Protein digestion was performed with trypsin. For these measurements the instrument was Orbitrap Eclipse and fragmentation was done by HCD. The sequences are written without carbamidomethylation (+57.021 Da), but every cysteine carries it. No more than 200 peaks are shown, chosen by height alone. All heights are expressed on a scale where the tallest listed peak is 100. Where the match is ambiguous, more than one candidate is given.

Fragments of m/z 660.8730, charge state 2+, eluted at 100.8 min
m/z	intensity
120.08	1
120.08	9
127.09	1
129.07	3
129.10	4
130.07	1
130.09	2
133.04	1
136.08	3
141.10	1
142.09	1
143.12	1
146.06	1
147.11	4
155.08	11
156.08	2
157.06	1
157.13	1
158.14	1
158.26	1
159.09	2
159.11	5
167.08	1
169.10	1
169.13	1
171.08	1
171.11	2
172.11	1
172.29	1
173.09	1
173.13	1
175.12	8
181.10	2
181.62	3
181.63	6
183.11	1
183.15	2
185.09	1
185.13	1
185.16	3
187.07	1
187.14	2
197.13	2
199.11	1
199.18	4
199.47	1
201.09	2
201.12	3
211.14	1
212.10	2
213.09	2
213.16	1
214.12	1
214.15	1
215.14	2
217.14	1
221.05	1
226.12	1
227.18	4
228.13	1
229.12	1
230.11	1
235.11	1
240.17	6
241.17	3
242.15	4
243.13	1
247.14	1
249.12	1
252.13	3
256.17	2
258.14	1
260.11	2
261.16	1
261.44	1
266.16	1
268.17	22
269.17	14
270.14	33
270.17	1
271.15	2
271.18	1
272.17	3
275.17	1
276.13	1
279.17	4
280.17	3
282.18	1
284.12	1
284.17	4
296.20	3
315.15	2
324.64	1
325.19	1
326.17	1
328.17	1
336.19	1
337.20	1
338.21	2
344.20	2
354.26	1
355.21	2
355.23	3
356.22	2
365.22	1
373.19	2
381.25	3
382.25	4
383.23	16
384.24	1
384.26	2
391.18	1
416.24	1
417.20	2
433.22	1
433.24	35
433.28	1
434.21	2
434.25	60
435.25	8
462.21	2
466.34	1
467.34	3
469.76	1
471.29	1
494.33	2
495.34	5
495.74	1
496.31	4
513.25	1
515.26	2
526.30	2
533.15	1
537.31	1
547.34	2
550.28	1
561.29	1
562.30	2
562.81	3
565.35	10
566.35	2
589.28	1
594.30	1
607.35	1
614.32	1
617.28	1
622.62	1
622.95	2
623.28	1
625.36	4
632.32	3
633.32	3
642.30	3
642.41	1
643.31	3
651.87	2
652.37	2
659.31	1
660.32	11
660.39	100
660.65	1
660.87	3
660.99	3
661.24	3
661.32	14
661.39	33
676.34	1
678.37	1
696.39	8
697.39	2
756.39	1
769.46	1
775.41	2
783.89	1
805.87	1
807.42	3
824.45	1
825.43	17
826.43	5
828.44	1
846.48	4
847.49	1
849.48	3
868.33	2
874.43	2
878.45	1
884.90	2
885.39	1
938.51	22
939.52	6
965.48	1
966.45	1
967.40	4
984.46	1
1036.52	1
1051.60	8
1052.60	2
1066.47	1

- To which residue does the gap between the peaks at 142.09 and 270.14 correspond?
  Measured gap 128.05 versus residue mass 128.06: a match to glutamine (Q).

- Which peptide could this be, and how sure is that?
  1. (fo)-LQILEMPLAHK (0.85)

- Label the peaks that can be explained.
  - y1-H2O, 129.10
- y1-NH3, 130.09
- b1, 142.09
- y1, 147.11
- a2, 242.15
- b2-H2O, 252.13
- y2-H2O, 266.16
- b2, 270.14
- b2 iso1, 271.15
- PLA internal, 282.18
- y2, 284.17
- y3-H2O, 337.20
- ILE-H2O internal, 338.21
- y3, 355.21
- a3, 355.23
- ILE internal, 356.22
- b3-H2O, 365.22
- b3, 383.23
- b3 iso1, 384.24
- y8^2, 469.76
- b4, 496.31
- y9^2, 526.30
- y5, 565.35
- y5 iso1, 566.35
- b5-H2O, 607.35
- b5, 625.36
- p-H2O^2, 651.87
- p-H2O^2 iso1, 652.37
- p^2, 660.87
- y6, 696.39
- y6 iso1, 697.39
- b6, 756.39
- y7-H2O, 807.42
- y7, 825.43
- y7 iso1, 826.43
- y8, 938.51
- y8 iso1, 939.52
- y9, 1051.60
- y9 iso1, 1052.60

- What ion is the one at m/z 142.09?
  m/z 142.09 is identified as b1, representing the first residue (L), charge 1+.

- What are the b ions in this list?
  b1, b2, b3, b4, b5 and b6.